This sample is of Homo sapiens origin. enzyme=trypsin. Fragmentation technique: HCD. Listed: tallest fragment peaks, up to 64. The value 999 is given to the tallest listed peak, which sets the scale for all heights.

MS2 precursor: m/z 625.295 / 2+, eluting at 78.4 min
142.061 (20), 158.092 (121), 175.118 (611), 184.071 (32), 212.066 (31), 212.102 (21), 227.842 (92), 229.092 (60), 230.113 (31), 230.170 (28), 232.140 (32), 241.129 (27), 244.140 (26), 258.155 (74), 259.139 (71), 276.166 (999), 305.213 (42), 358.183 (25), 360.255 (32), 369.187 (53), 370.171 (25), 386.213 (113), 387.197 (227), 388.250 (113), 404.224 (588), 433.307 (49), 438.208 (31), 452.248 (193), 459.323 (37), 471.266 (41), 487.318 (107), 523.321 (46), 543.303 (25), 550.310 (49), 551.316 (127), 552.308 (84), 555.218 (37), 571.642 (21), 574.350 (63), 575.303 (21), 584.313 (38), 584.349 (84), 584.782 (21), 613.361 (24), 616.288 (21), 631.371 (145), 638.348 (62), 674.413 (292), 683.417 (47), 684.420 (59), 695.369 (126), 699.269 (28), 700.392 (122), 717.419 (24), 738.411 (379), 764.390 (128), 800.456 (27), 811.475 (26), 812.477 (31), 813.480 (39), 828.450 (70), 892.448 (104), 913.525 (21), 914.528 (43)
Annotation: 175.118 is y(1) +R; 276.166 is y(2) +T; 404.224 is y(3) +Q; 555.218 is y(4) +C[+47.9847]; 699.269 is y(6) +SG; 452.248 is b(1) +[+304.2071]-M[+15.9949]; 551.316 is b(2) +V; 638.348 is b(3) +S; 695.369 is b(4) +G; 158.092 is y(1)-NH3; 258.155 is y(2)-H2O; 259.139 is y(2)-NH3; 386.213 is y(3)-H2O; 387.197 is y(3)-NH3; 487.318 is b(2)-CH4SO; 574.350 is b(3)-CH4SO; 631.371 is b(4)-CH4SO; 523.321 is a(2); 616.288 is precursor-H2O^2+; 212.102 is int QT-H2O; 230.113 is int QT; 305.213 is intact tag
Leading candidate: [+304.2071]-M[+15.9949]VSGC[+47.9847]QTR
Certainty: highly likely, 90%
Close rivals: none found
Molecular formula: C41[13C]7H85N13[15N]2O19S2
Calculated monoisotopic mass: 1248.5763 Da
Intensity explained: 60%
Backbone bonds with an ion: 7 of 7
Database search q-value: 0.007
Protein match: Leucine-rich repeat-containing protein 47 (LRRC47, Q8N1G4)
Location: 245-252
Neutral mass: 1248.575 Da
Stretches of unproven order: none